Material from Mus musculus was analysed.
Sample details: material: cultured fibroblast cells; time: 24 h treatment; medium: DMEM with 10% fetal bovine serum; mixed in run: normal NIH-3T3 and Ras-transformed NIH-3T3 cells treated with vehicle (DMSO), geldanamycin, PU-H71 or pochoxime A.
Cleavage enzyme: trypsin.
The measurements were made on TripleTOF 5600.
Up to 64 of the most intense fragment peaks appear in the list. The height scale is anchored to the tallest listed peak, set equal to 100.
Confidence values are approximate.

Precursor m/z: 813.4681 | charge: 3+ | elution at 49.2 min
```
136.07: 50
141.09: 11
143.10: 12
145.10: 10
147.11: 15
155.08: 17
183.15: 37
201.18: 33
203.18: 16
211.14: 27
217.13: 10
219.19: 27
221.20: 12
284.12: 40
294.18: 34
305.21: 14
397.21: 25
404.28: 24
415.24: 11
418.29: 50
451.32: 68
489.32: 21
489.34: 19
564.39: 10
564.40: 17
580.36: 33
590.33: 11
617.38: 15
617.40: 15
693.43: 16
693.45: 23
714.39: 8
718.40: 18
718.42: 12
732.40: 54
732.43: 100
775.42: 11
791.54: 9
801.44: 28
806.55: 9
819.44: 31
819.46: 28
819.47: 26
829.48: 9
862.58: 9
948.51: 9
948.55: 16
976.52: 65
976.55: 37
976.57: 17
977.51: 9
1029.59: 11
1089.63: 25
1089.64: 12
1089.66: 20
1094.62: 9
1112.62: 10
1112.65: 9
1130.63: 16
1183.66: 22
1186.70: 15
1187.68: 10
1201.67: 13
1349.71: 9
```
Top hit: [iTRAQ8plex]-LAQDPFPLYPGELLEK[iTRAQ8plex] (fairly confident, 90%)
Mods: an iTRAQ 8-plex tag on the N-terminus and an iTRAQ 8-plex tag on K16; Error: +4.4 ppm; Intensity explained: 37%; Protein: Major vault protein (Mvp, Q9EQK5); Residues: 92-107; Organism: Mus musculus; Order not fixed by the main ion series: P7-L8, P10-L13
Assignments: 136.07 [immonium Y] | 284.12 [internal PGE] | 397.21 [internal PGEL] | 418.29 [b1] | 451.32 [y1] | 489.34 [b2] | 580.36 [y2] | 617.40 [b3] | 693.45 [y3] | 732.43 [b4] | 829.48 [b5] | 948.55 [a6] | 976.55 [b6] | 1089.64 [y7] | 1186.70 [b8] | 1349.71 [b9]